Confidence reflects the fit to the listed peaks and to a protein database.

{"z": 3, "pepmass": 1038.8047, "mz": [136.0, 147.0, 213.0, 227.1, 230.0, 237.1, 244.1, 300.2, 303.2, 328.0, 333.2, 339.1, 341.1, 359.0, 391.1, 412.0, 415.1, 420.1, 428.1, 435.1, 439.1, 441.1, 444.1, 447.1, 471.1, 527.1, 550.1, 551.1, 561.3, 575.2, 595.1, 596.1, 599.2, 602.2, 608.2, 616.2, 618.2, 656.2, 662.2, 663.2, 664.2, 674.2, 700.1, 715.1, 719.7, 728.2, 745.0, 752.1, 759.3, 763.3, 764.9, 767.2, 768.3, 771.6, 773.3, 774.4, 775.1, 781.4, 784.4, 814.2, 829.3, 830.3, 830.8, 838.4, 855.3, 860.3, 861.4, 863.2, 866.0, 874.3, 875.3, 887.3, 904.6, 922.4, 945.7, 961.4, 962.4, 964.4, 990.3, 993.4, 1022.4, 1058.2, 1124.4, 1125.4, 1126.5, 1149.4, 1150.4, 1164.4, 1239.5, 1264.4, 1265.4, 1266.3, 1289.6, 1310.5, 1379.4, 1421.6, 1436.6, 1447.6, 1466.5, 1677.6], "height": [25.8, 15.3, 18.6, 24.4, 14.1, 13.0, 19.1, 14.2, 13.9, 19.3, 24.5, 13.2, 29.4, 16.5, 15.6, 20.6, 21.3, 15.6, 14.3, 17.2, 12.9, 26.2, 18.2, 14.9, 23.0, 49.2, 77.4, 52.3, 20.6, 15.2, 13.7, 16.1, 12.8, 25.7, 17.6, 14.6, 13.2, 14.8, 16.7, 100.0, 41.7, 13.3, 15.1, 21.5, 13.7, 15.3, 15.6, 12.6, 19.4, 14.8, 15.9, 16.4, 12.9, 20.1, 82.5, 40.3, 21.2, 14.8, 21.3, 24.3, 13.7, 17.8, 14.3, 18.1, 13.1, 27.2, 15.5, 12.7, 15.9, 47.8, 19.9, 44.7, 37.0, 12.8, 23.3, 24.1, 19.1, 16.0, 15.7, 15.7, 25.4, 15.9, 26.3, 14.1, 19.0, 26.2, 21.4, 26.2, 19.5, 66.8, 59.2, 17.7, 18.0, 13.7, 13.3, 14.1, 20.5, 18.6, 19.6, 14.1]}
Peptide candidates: {"YRDDLPNFQDISPDQADYTSPDDLWK": 0.99}
Modifications: none
Molecular formula: C138H196N34O49
Theoretical neutral mass: 3113.3890 Da
Residues the ladder does not order: Y1-D3, P6-N7, F8-Q9, I11-P13, P21-D22, D23-L24
Labelled peaks: Imm-Y (136.0), y1 (147.0), y2 (333.2), y3-H2O (428.1), b3 (435.1), b4 (550.1), y4 (561.3), b9++ (575.2), b5 (663.2), b5 13C (664.2), y12++ (719.7), y6 (773.3), y6 13C (774.4), b13++ (781.4), y7 (860.3), y7 13C (861.4), b7 (874.3), b7 13C (875.3), y8 (961.4), a8 (993.4), y9 (1124.4), y9 13C (1125.4), b9 (1149.4), b9 13C (1150.4), y10 (1239.5), b10 (1264.4), b10 13C (1265.4), y11 (1310.5), a12 (1436.6), b12-NH3 (1447.6)

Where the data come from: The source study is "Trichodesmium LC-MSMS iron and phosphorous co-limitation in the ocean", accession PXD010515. The specimen is from Trichodesmium erythraeum IMS101. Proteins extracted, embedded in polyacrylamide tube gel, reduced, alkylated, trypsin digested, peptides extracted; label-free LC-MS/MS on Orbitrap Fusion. Sample details: strain: IMS101. Proteins were proteolysed with trypsin. Instrument for these spectra: Orbitrap Fusion. Fragment tolerance: 0.5 m/z.